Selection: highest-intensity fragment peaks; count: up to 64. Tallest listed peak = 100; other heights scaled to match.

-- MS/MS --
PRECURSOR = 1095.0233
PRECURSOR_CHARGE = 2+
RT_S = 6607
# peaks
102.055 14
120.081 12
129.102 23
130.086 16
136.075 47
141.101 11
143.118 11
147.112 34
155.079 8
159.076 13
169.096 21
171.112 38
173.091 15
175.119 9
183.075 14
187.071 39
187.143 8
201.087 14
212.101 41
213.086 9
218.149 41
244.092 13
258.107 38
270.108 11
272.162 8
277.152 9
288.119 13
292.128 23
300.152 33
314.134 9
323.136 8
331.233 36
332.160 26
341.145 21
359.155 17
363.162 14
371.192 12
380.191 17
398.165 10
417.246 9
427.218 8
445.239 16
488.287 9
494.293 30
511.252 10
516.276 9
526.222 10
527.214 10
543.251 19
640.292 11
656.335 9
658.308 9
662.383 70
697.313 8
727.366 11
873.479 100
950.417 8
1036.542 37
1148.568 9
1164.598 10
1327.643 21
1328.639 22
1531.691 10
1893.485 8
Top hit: LGEATGEGFYQYPNPAYLAK
Assignment confidence: 0.99
Competing matches: none close
Mods: none; Calculated mass: 2188.0477 Da; Error: -7.1 ppm; Intensity explained: 84%; Cleavages seen: 13 of 19; Residues whose order the peaks leave open: L1-G2, T5-E7, G8-F9, P13-N14, P15-A16
Peaks accounted for: 102.055 = immonium E; 120.081 = immonium F; 129.102 = y1-H2O; 130.086 = y1-NH3; 136.075 = immonium Y; 141.101 = int(PA-CO); 143.118 = a2; 147.112 = y1; 155.079 = int(AT-H2O); 159.076 = int(TG); 169.096 = int(PA); 171.112 = b2; 173.091 = int(AT); 183.075 = int(EA-H2O); 187.071 = int(GE); 201.087 = int(EA); 212.101 = int(PN); 218.149 = y2; 244.092 = int(GEG); 258.107 = int(GEA); 270.108 = int(TGE-H2O); 272.162 = a3; 277.152 = int(YL); 288.119 = int(TGE); 292.128 = int(YQ); 300.152 = b3; 331.233 = y3; 332.160 = int(PAY); 359.155 = int(GEAT); 371.192 = b4; 380.191 = int(PNPA); 494.293 = y4; 511.252 = b6-H2O; 516.276 = int(PAYLA); 543.251 = int(PNPAY); 640.292 = b7-H2O; 656.335 = int(PNPAYL); 658.308 = b7; 662.383 = y6; 697.313 = b8-H2O; 873.479 = y8; 1036.542 = y9; 1164.598 = y10; 1327.643 = y11; 1328.639 = y11 M+1

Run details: Proteolytic enzyme: trypsin. Fragmentation by HCD; spectra measured on Q Exactive.